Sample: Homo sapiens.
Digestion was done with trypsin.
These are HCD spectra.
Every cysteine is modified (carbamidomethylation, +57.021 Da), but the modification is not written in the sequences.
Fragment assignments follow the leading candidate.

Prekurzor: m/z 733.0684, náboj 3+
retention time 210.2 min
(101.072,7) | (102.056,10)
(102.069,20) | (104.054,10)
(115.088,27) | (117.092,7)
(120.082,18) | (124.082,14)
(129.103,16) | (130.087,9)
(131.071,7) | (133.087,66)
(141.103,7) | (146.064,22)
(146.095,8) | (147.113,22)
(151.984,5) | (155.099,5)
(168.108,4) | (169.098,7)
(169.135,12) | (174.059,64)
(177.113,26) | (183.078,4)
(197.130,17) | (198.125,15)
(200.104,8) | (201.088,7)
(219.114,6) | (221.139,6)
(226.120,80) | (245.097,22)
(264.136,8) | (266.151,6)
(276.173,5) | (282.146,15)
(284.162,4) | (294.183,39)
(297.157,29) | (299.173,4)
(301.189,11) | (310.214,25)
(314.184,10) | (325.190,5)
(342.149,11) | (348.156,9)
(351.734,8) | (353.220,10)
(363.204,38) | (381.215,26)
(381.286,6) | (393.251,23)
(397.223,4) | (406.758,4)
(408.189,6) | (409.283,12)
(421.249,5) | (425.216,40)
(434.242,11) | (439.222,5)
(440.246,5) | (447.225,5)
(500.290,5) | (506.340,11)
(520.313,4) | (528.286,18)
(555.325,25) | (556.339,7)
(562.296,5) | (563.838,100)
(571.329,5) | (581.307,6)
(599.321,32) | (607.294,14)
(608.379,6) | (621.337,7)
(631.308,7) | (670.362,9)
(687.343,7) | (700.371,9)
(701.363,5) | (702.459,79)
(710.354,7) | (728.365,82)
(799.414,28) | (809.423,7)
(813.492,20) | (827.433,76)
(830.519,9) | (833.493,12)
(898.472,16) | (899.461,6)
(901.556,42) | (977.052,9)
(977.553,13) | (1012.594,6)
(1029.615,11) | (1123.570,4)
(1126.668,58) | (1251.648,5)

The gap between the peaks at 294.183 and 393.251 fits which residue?
Difference 99.068, in line with valine (V) (residue mass 99.068).

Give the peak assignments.
ion	m/z
immonium Q	101.072
immonium E	102.056
immonium M	104.054
immonium F	120.082
y1-H2O	129.103
y1-NH3	130.087
a1	146.064
y1	147.113
b1	174.059
y3^2	197.130
b2	245.097
int(PPS-H2O)	264.136
int(APP)	266.151
y2-H2O	276.173
int(PPS)	282.146
int(PSV)	284.162
y2	294.183
int(PQA)	297.157
int(PVL)	310.214
int(VPQ)	325.190
b3	342.149
int(FAE)	348.156
y6^2	351.734
int(PPSV)	381.215
y3	393.251
int(PVLV)	409.283
int(PQAQ)	425.216
int(VFAE)	447.225
y4	506.340
int(PPSVF)	528.286
y10-NH3^2	555.325
y10^2	563.838
int(PPSVFA)	599.321
b6-H2O	607.294
int(PQAQPV)	621.337
int(PSVFAE)	631.308
y6	702.459
y7-NH3	813.492
y7	830.519
y8	901.556
y18^2	977.052
y18^2+i	977.553
y9-NH3	1012.594
y9	1029.615
y10	1126.668

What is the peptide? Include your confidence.
(+42.01)-MAPPSVFAEVPQAQPVLVFK
Est. probability: 99%
Not ruled out: none

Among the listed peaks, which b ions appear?
b1, b2 and b3.

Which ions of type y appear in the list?
y1, y2, y3, y4, y6, y7, y8, y9, y10 and y18.